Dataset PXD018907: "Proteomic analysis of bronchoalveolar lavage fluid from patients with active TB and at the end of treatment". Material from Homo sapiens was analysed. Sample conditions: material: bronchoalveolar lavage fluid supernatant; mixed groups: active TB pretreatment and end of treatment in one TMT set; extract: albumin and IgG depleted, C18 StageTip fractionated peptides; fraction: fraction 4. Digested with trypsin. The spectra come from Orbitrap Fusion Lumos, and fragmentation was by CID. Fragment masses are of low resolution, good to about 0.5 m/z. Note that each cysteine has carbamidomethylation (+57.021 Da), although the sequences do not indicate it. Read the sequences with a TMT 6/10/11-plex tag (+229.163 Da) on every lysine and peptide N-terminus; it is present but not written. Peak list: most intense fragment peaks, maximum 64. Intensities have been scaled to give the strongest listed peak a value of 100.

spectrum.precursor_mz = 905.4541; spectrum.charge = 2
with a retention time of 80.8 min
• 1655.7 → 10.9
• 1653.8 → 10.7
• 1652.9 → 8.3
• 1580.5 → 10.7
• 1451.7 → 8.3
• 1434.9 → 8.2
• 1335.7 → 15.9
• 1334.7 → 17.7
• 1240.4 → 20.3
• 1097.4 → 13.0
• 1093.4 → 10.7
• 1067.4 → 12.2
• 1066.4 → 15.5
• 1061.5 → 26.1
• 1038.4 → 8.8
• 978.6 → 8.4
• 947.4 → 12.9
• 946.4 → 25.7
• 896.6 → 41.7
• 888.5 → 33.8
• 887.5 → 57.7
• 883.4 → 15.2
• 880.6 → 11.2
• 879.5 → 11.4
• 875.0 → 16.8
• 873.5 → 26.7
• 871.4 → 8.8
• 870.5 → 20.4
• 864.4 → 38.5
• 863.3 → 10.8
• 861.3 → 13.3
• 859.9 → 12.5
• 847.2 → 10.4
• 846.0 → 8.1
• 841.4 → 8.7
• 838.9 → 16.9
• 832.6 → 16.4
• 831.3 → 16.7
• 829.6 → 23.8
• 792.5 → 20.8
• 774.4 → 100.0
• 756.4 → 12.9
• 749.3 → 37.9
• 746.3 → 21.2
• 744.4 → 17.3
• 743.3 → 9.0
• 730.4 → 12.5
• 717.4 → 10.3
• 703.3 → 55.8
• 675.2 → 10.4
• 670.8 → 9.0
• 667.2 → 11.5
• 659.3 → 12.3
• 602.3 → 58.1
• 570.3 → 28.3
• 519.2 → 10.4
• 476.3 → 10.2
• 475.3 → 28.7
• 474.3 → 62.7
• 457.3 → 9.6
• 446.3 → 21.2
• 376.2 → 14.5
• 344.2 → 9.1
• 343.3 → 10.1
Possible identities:
1. NLLFNDN[+0.9840]TECLAR (highly likely, 90%)
2. NLLFN[+0.9840]DNTECLAR (less likely, 10%)
The site of the modification is ambiguous.
PTMs: deamidation on N7
Formula: C74[13C]4H125N20[15N]O26S
Calculated mass: 1808.8930 Da
Explained intensity: 23%
Protein match: Lactotransferrin (LTF, P02788)
Taxon: Homo sapiens
Observed mass: 1808.894 Da
Residues the ladder does not order: N1-L2, T8-E9, L11-R13
Explained peaks (top candidate): 457.3 is b2+ | 519.2 is y4+ | 570.3 is b3+ | 717.4 is b4+ | 749.3 is y6+ | 831.3 is b5+ | 864.4 is y7+ | 896.6 is p-H2O++ | 946.4 is b6+ | 947.4 is b6+ isotope | 1061.5 is b7+ | 1093.4 is y9+ | 1240.4 is y10+ | 1451.7 is b10+